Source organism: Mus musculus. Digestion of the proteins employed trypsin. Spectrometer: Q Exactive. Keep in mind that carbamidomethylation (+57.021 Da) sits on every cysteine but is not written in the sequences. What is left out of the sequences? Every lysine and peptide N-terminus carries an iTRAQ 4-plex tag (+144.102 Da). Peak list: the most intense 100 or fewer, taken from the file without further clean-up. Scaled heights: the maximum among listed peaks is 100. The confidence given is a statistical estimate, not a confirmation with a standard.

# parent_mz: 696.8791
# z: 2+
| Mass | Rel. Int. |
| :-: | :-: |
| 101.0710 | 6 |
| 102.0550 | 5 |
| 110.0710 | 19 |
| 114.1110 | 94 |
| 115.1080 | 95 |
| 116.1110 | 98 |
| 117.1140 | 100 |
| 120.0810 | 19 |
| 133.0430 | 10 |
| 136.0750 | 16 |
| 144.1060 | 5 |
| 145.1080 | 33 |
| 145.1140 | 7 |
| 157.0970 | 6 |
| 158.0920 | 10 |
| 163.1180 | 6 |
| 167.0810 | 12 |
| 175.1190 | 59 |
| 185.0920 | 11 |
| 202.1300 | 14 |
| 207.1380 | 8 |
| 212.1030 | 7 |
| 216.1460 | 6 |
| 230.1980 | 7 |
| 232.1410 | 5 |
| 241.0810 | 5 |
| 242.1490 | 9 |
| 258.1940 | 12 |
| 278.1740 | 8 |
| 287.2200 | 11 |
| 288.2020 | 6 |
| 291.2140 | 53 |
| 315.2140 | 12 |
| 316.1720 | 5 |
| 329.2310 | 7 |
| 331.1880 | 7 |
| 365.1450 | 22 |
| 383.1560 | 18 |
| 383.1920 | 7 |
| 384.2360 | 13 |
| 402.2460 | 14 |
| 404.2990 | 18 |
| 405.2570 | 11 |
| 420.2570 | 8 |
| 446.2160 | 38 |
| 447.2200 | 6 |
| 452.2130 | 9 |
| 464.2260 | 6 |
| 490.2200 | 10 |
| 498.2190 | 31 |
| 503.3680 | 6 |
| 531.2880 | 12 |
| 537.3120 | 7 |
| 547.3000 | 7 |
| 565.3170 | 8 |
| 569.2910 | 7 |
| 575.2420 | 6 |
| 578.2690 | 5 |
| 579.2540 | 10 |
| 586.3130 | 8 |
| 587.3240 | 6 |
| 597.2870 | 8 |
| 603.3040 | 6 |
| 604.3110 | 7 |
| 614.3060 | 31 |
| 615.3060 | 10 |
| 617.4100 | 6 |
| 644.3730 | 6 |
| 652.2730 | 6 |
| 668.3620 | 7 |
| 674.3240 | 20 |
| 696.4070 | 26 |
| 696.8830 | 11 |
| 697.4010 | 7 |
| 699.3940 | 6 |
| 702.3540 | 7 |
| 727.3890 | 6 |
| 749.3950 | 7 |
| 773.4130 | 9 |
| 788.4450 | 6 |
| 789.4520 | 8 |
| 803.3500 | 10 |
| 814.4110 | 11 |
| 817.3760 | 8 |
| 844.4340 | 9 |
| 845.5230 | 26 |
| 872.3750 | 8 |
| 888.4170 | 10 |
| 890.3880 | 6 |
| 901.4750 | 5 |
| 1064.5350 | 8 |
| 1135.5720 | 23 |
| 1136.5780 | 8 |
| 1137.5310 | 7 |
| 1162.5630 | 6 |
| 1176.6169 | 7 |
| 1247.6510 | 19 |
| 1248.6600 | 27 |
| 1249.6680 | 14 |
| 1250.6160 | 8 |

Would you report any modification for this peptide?
No modifications to list.

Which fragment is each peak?
m/z 175.1190: y1 +R
m/z 531.2880: y4 +QID
m/z 644.3730: y5 +L
m/z 773.4130: y6 +E
m/z 901.4750: y7 +Q
m/z 1064.5350: y8 +Y
m/z 1135.5720: y9 +A
m/z 258.1940: b1 +L
m/z 329.2310: b2 +A
m/z 749.3950: b5 +YQE
m/z 158.0920: y1-NH3
m/z 230.1980: a1
m/z 696.8830: precursor++
m/z 101.0710: immonium Q
m/z 102.0550: immonium E
m/z 136.0750: immonium Y
m/z 145.1080: intact tag
m/z 114.1110: reporter
m/z 115.1080: reporter
m/z 116.1110: reporter
m/z 117.1140: reporter
m/z 1136.5780: y9 iso1

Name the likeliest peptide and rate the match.
LAYQELQIDR
Match probability: 90%

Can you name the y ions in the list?
y1, y4, y5, y6, y7, y8 and y9.